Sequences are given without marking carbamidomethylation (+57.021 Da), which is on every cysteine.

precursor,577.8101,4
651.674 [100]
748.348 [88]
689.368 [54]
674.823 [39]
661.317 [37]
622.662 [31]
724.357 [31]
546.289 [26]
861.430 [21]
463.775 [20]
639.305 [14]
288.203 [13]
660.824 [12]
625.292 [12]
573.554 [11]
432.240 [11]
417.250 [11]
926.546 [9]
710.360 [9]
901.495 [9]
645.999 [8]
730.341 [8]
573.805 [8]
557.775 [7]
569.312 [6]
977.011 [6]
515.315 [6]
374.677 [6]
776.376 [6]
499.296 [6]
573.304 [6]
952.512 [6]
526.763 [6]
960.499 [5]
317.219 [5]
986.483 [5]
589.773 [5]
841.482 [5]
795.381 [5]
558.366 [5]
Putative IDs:
1) ELLSGEDRIHEKDVELQGLK [good, 90%]
Mods: none
Chemical formula: C99H166N28O35
Monoisotopic mass: 2307.2070 Da
Source protein: Adventurous-gliding motility protein Z (aglZ, Q1D823)
Protein's organism: Myxococcus xanthus
Precursor neutral mass: 2307.211 Da
Order taken from the database: E1-L2, G5-K12, D13-E15, L16-Q17, G18-K20
Assigned peaks: 317.219: y3, 558.366: y5, 573.304: precursor-18(4+), 573.554: precursor-17(4+), 573.805: precursor-17(4+) 13C, 622.662: y16(3+), 651.674: y17(3+), 689.368: y18(3+), 901.495: y8, 977.011: y17(2+)

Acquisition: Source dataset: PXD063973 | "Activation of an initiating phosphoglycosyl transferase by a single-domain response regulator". Sample species: Myxococcus xanthus DK 1622. The protease used was trypsin. Acquisition details: instrument Orbitrap Exploris 480, fragmentation HCD.